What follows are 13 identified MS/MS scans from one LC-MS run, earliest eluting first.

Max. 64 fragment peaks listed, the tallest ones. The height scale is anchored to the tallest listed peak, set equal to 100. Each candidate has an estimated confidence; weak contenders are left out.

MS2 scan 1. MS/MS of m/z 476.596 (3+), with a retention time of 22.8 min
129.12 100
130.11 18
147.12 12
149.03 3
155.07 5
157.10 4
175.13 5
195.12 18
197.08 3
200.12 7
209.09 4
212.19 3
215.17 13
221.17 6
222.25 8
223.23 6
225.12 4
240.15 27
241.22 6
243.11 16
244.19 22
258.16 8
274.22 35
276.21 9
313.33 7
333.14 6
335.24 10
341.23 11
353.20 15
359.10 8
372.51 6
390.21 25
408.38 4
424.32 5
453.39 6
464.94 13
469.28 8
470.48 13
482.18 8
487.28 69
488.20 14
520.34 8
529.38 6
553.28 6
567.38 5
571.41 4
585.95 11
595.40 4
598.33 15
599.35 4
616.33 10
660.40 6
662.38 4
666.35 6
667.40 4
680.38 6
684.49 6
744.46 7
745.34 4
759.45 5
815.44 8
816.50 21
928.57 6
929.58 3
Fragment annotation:
- y1, 147.12
- y2, 276.21
- y3, 333.14
- y4, 390.21
- y5, 487.28
- y5^2, 244.19
- y6, 616.33
- y7, 744.46
- y8, 815.44
- y8^2, 408.38
- y9, 928.57
- y9^2, 464.94
- y10^2, 529.38
- y11^2, 585.95
- b6, 684.49
- y1-18, 129.12
- y5-18, 469.28
- y6-18, 598.33
- b2-18, 240.15
- b3-18, 353.20
- b4-18, 482.18
- b5-18, 595.40
- b6-18, 666.35
- y5+i, 488.20
- y6-18+i, 599.35
- y7+i, 745.34
- y9+i, 929.58
Top candidate: EKLELAKEPGGEK
Match probability: 0.99
Bonds covered: 11 of 12 | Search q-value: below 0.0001 | From protein: Propionyl-CoA carboxylase beta chain (MSMEG_6391, A0R616) | Position in protein: 15-27 | Taxon: Mycolicibacterium smegmatis

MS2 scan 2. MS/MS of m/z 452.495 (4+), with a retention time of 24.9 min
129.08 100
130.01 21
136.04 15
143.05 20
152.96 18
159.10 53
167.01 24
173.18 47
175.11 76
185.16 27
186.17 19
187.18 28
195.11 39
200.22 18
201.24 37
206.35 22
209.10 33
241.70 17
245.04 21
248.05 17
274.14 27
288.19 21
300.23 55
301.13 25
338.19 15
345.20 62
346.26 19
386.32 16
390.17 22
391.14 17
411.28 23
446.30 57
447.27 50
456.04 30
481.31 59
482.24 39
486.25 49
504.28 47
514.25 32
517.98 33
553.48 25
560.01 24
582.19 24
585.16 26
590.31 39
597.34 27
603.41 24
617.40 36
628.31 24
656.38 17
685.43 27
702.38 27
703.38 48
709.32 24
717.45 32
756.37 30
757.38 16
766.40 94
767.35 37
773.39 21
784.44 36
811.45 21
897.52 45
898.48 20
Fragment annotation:
- y1, 175.11
- y2, 288.19
- y3, 345.20
- y3^2, 173.18
- y4, 446.30
- y7, 702.38
- y8, 773.39
- y9^2, 456.04
- b4, 514.25
- b8, 897.52
- b9^2, 517.98
- b10^2, 553.48
- b12^2, 617.40
- y6-17, 628.31
- y8-17, 756.37
- y8-17+i, 757.38
- b8+i, 898.48
Top candidate: IDREIAAQHAGAQTGIR
Match probability: 0.99
Bonds covered: 9 of 16 | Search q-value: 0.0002 | From protein: Polyphosphate kinase (ppk, A0QUZ3) | Position in protein: 572-588 | Taxon: Mycolicibacterium smegmatis

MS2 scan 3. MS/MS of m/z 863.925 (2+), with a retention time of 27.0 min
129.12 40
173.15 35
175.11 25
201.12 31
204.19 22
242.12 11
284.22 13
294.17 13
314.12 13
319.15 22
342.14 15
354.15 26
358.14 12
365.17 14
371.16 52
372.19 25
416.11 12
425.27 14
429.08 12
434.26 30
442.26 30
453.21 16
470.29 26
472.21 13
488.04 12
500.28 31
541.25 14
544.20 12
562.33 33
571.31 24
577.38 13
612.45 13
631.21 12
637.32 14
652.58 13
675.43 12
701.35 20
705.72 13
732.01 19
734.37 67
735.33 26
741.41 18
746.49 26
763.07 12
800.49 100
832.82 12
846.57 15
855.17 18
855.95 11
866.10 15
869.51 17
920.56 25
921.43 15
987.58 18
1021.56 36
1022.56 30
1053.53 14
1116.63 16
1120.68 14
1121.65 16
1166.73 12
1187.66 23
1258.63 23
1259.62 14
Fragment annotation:
- y1, 175.11
- y3, 371.16
- y4, 500.28
- y5, 637.32
- y6, 734.37
- y8, 920.56
- y9, 1021.56
- y10, 1120.68
- b2, 201.12
- b3-18, 284.22
- b5-18, 442.26
- a2, 173.15
- prec-18^2, 855.17
- y6+i, 735.33
- y8+i, 921.43
Top candidate: TVTTGM[+15.9949]VTGEPHEPVR
Match probability: 0.99
Bonds covered: 9 of 15 | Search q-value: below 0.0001 | From protein: Putative ligase MSMEG_5435/MSMEI_5285 (MSMEG_5435, A0R3D6) | Position in protein: 14-29 | Taxon: Mycolicibacterium smegmatis

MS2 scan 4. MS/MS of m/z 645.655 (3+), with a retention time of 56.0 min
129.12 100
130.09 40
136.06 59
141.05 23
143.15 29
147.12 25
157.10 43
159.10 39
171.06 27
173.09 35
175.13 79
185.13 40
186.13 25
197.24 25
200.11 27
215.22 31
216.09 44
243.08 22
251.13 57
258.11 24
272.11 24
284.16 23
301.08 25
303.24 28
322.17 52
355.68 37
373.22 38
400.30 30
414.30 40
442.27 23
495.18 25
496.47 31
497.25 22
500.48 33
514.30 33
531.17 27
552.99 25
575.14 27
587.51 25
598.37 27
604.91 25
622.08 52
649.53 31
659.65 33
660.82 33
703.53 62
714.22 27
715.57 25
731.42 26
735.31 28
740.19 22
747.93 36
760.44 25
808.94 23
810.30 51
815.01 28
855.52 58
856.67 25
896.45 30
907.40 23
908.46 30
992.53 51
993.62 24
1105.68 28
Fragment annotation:
- y1, 175.13
- y2, 322.17
- y4, 598.37
- y7, 855.52
- y8, 992.53
- y9, 1105.68
- y10^2, 622.08
- y11^2, 703.53
- y13^2, 810.30
- b2, 129.12
- b3, 216.09
- y1-18, 157.10
- imm. Y, 136.06
- y7+i, 856.67
- y8+i, 993.62
Top candidate: AGSTNVYHLHGSLFEFR
Match probability: 0.99
Bonds covered: 11 of 16 | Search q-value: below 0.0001 | From protein: NAD-dependent protein deacylase Sir2 (sir2, A0R2N3) | Position in protein: 95-111 | Taxon: Mycolicibacterium smegmatis

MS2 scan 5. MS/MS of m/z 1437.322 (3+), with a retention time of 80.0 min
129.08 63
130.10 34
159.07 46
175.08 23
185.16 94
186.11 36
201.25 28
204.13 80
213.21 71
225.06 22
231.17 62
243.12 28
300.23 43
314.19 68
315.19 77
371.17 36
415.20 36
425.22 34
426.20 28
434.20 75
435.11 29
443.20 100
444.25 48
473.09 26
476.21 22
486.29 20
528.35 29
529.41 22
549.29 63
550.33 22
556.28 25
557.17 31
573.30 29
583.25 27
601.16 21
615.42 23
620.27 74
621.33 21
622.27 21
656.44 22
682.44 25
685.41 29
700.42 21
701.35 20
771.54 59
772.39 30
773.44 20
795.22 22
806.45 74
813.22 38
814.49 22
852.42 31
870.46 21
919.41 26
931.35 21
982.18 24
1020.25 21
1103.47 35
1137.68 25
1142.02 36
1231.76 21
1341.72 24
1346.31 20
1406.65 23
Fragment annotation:
- y2, 204.13
- y4, 434.20
- y5, 549.29
- y6, 620.27
- y7, 806.45
- y8, 919.41
- y10^2, 573.30
- b2, 213.21
- b3, 314.19
- b4, 443.20
- b5, 556.28
- b6, 685.41
- y1-18, 129.08
- b4-18, 425.22
- a2, 185.16
- a5, 528.35
- imm. W, 159.07
- y4+i, 435.11
- y5+i, 550.33
- y6+i, 621.33
Top candidate: LVTEIEGAWKPDQYSNQM[+15.9949]GPESHYETTGPEIWADTEGK
Match probability: 0.90
Bonds covered: 12 of 37 | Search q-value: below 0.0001 | From protein: Cystathionine beta-synthase (MSMEG_5270, A0R2X8) | Position in protein: 135-172 | Taxon: Mycolicibacterium smegmatis

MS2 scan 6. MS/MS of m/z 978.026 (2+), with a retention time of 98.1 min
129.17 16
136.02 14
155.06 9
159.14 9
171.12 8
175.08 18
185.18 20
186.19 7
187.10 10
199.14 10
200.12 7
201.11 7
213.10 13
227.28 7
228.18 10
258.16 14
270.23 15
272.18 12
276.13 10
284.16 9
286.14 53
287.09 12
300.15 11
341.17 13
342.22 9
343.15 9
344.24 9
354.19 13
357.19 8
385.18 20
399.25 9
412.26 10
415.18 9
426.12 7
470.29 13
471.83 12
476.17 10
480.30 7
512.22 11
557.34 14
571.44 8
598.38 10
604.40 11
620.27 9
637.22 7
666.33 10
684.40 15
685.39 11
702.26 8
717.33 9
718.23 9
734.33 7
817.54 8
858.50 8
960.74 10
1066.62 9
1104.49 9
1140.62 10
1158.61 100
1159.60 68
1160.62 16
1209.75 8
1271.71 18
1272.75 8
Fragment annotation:
- y1, 175.08
- y2, 272.18
- y6, 604.40
- y7, 717.33
- y12, 1158.61
- y13, 1271.71
- b3, 286.14
- b4, 385.18
- b7, 684.40
- y3-18, 341.17
- y12-18, 1140.62
- b2-18, 155.06
- b5-18, 480.30
- b7-18, 666.33
- a3, 258.16
- a4, 357.19
- a5, 470.29
- y12+i, 1159.60
- y13+i, 1272.75
Top candidate: DGLVLGELPTGSVIGTSSPR
Match probability: 0.90
Bonds covered: 8 of 19 | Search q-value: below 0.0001 | From protein: Porphobilinogen deaminase (hemC, A0QR18) | Position in protein: 111-130 | Taxon: Mycolicibacterium smegmatis

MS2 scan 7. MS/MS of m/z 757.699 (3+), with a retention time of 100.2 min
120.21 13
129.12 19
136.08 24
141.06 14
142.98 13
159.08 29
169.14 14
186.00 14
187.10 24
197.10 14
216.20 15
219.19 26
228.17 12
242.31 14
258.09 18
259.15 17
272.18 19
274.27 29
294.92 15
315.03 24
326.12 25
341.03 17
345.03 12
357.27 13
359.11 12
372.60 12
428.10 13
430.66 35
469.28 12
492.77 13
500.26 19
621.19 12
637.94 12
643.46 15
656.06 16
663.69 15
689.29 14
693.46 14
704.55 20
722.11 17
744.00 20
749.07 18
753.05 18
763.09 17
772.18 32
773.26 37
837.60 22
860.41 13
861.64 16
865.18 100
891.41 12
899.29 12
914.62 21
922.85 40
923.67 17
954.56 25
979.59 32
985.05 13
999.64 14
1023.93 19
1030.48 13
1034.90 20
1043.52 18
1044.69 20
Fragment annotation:
- y2, 274.27
- y4, 500.26
- y7, 860.41
- y7^2, 430.66
- y13^2, 772.18
- y14^2, 865.18
- y15^2, 922.85
- b2, 187.10
- b3, 315.03
- b4, 428.10
- b17^2, 999.64
- b2-18, 169.14
- imm. F, 120.21
- imm. Y, 136.08
- imm. W, 159.08
Top candidate: GEQLDWGTYVFDFGRPEVR
Match probability: 0.99
Bonds covered: 8 of 18 | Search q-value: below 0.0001 | From protein: 1,4-alpha-glucan branching enzyme GlgB (glgB, A0R1Y4) | Position in protein: 376-394 | Taxon: Mycolicibacterium smegmatis

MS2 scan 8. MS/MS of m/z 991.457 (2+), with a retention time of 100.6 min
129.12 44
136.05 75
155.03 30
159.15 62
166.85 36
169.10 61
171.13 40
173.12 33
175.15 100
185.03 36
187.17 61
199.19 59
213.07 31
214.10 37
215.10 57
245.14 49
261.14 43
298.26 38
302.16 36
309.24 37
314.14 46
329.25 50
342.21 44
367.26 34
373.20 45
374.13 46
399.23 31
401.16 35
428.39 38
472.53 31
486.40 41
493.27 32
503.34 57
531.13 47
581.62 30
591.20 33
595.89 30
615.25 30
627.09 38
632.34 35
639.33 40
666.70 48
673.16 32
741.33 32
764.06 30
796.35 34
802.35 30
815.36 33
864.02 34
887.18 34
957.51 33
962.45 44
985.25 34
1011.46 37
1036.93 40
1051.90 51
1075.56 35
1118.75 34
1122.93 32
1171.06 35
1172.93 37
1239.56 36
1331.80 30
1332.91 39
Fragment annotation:
- y1, 175.15
- y10^2, 627.09
- b3, 314.14
- b12, 1331.80
Top candidate: SEPASEELLFDIEEAM[+15.9949]R
Match probability: 0.90
Bonds covered: 4 of 16 | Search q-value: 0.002 | From protein: Metal-sulfur cluster biosynthetic enzyme (MSMEI_3048, I7G1B3) | Position in protein: 2-18 | Taxon: Mycolicibacterium smegmatis

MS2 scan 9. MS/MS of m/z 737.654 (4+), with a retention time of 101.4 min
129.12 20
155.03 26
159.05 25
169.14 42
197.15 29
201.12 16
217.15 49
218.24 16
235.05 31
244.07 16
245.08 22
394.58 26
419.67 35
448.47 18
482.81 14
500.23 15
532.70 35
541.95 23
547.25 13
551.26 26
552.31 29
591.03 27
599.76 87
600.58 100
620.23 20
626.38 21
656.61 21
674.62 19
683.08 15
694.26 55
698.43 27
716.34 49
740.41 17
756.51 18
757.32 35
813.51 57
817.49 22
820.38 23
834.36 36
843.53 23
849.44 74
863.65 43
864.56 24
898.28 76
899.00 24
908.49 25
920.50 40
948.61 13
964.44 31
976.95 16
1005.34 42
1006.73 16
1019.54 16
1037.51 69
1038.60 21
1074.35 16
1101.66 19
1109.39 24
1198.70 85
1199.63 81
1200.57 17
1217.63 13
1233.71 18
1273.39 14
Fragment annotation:
- y5, 716.34
- y6, 817.49
- y7, 964.44
- y7^2, 482.81
- y8, 1101.66
- y8^2, 551.26
- y9, 1198.70
- y9^2, 599.76
- y10^2, 656.61
- y12^2, 756.51
- y14^2, 863.65
- y15^2, 920.50
- y16^2, 976.95
- y17^2, 1005.34
- y23^2, 1273.39
- y23^3, 849.44
- y24^3, 898.28
- b2, 159.05
- y5-18, 698.43
- y19^2 or b12, 1109.39
- y9+i, 1199.63
Top candidate: TGPFGGTIAHGLLTLSLLPHFTHQLYR
Match probability: 0.99
Bonds covered: 14 of 26 | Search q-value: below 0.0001 | From protein: MaoC-like dehydratase (MSMEI_2149, I7G7I0) | Position in protein: 53-79 | Taxon: Mycolicibacterium smegmatis

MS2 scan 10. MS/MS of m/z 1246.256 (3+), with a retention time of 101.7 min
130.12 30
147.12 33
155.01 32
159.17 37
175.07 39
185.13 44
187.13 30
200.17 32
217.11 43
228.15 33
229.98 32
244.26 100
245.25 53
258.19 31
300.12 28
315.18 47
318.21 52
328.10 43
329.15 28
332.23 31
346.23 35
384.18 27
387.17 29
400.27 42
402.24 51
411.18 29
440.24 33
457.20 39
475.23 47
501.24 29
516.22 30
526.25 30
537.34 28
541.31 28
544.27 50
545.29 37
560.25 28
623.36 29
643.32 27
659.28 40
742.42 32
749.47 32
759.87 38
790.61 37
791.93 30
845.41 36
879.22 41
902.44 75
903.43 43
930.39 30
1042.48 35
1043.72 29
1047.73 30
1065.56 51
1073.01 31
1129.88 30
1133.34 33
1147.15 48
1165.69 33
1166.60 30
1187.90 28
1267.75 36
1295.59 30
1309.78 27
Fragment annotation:
- y1, 147.12
- y2, 244.26
- y3, 315.18
- y4, 402.24
- y5, 501.24
- y7, 659.28
- y9, 845.41
- y10, 902.44
- y11, 1065.56
- y12, 1166.60
- y13, 1267.75
- y15^2, 749.47
- b3, 318.21
- b5, 544.27
- b6, 643.32
- b7, 742.42
- b8^2, 440.24
- b9, 1042.48
- y4-18, 384.18
- b3-18, 300.12
- b5-18, 526.25
- a2, 175.07
- y10+i, 903.43
Top candidate: SDDLLVVHYPYFETAGSPFTETTTYGGEGTVSAPK
Match probability: 0.99
Bonds covered: 18 of 34 | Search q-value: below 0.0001 | From protein: Methyltransferase type 11 (MSMEI_0531, I7FWK6) | Position in protein: 171-205 | Taxon: Mycolicibacterium smegmatis

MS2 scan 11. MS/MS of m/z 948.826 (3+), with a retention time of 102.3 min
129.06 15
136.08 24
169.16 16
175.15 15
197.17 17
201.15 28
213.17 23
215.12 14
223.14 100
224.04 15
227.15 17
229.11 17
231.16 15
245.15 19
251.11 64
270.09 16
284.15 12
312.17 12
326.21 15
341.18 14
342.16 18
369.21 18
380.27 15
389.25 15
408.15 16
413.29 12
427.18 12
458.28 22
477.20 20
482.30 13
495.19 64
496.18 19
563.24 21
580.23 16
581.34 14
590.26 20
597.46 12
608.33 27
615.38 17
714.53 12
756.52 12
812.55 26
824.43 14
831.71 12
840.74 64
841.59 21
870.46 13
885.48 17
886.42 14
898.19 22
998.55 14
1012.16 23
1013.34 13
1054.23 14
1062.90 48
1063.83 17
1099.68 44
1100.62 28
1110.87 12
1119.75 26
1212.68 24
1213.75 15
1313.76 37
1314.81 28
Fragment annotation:
- y4, 389.25
- y6, 615.38
- y8, 885.48
- y9, 998.55
- y10, 1099.68
- y11, 1212.68
- y12, 1313.76
- y16^2, 840.74
- y17^2, 898.19
- y19^2, 1012.16
- y20^2, 1062.90
- b2, 251.11
- b3, 380.27
- b4, 495.19
- b5, 608.33
- b4-18, 477.20
- b5-18, 590.26
- a2, 223.14
- imm. Y, 136.08
- b4+i, 496.18
- y10+i, 1100.62
- y11+i, 1213.75
- y12+i, 1314.81
Top candidate: SYEDILTEVDGPVLTITINRPEAGNK
Match probability: 0.99
Bonds covered: 15 of 25 | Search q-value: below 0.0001 | From protein: 1,4-Dihydroxy-2-naphthoate synthase (MSMEI_4015, I7FP41) | Position in protein: 2-27 | Taxon: Mycolicibacterium smegmatis

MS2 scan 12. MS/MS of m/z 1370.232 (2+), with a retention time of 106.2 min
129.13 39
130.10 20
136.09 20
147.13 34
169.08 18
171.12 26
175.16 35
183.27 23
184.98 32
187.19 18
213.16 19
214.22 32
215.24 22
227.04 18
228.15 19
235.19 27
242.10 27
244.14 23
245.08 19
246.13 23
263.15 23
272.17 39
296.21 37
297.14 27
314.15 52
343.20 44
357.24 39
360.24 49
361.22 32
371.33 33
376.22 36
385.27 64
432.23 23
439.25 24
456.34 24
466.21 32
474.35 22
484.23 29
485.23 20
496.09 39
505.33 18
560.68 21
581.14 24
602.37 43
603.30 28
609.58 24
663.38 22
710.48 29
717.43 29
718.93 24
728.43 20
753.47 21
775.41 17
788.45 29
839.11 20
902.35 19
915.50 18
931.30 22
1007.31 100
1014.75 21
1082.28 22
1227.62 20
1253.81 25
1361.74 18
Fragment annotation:
- y1, 147.13
- y2, 246.13
- y3, 360.24
- y5, 602.37
- y6, 717.43
- y7, 788.45
- y9, 1014.75
- y18^2, 1007.31
- b3, 314.15
- b4, 385.27
- b5, 484.23
- y1-18, 129.13
- y2-18, 228.15
- y3-17, 343.20
- b3-18, 296.21
- b7-17, 710.48
- a2, 187.19
- a4, 357.24
- a5 or y4-17, 456.34
Top candidate: LTVAVQDPDSLRPFADLIADELNVK
Match probability: 0.99
Bonds covered: 11 of 24 | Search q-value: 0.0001 | From protein: Isoleucine--tRNA ligase (ileS, A0QX46) | Position in protein: 841-865 | Taxon: Mycolicibacterium smegmatis

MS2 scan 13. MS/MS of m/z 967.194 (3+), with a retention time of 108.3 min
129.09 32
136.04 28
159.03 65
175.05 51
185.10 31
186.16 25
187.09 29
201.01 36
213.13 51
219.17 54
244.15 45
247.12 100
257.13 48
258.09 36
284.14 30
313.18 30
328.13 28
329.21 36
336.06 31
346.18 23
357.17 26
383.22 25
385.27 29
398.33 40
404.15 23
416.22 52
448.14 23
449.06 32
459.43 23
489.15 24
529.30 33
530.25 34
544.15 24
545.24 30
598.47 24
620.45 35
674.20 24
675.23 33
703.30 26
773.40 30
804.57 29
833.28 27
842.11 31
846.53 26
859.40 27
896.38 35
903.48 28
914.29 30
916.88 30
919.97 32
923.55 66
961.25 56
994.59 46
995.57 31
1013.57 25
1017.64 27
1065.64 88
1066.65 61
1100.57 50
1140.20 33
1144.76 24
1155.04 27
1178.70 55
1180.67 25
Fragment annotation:
- y1, 175.05
- y4, 416.22
- y5, 529.30
- y9, 923.55
- y10, 994.59
- y11, 1065.64
- y12, 1178.70
- b2, 247.12
- b3, 346.18
- y4-18, 398.33
- b3-18, 328.13
- a2, 219.17
- b22^2 or y21^2, 1017.64
- y10+i, 995.57
- y11+i, 1066.65
Top candidate: VFVTGASGFIGSAVADELIAAGHTVIGLAR
Match probability: 0.90
Bonds covered: 9 of 29 | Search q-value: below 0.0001 | From protein: NAD-dependent epimerase/dehydratase (MSMEG_3470, A0QXY6) | Position in protein: 3-32 | Taxon: Mycolicibacterium smegmatis

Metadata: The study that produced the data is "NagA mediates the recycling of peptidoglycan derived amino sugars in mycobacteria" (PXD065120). Organism: Mycolicibacterium smegmatis. Recorded for this sample: material: whole cells; medium: Middlebrook 7H9; time: mid-exponential phase (OD600 0.8); genotype: nagA deletion mutant. The protein sample was treated with trypsin for digestion. What were the spectra measured on? Orbitrap Fusion. Expect fragment mass errors of up to 0.5 m/z.